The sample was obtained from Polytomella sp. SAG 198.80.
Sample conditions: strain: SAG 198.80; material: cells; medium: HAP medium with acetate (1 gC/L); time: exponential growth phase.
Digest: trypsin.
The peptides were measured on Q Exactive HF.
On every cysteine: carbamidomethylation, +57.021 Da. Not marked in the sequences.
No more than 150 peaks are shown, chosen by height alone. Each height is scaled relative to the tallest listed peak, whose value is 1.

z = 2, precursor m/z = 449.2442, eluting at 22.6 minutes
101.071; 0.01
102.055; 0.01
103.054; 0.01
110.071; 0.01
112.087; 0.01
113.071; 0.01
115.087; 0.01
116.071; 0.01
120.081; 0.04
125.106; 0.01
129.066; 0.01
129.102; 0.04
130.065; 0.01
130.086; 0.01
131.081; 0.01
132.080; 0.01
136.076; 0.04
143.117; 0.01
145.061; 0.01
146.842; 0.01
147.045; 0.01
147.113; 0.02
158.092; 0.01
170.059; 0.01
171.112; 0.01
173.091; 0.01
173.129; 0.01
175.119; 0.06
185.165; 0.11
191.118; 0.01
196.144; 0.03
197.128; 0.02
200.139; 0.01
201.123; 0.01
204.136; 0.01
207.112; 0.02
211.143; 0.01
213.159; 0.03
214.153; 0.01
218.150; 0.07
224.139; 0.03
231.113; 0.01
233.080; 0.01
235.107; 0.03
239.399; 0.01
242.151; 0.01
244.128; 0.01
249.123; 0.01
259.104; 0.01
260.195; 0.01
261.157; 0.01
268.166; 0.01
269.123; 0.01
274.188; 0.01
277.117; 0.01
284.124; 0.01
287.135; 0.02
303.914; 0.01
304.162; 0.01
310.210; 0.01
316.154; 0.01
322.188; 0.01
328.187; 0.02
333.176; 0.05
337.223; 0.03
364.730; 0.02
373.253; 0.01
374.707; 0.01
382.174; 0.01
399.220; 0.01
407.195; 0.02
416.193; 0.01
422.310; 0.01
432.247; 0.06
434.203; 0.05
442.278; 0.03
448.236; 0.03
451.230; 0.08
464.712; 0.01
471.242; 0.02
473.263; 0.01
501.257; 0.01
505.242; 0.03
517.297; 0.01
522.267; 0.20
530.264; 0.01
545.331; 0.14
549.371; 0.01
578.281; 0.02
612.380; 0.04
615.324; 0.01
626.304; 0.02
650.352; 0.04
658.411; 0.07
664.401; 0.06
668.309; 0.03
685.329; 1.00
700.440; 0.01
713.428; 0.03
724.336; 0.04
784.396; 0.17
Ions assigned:
m/z 175.119: y1
m/z 304.162: y2
m/z 451.230: y3
m/z 522.267: y4
m/z 685.329: y5
m/z 784.396: y6
m/z 213.159: b2
m/z 158.092: y1-17
m/z 287.135: y2-17
m/z 434.203: y3-17
m/z 505.242: y4-17
m/z 668.309: y5-17
m/z 185.165: a2
m/z 207.112: internal YA-28
m/z 235.107: internal YA
m/z 249.123: internal FE-28
m/z 277.117: internal FE
m/z 382.174: internal YAF
m/z 102.055: Imm-E
m/z 112.087: Imm-R-17
m/z 120.081: Imm-F
m/z 136.076: Imm-Y
Possible peptides:
1. LVYAFER, 0.99
PTMs: none; Theoretical neutral mass: 896.4756 Da; Error: -2.0 ppm; Bonds covered: 6 of 6; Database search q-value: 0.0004; Observed mass: 896.474 Da; Order not fixed by the main ion series: none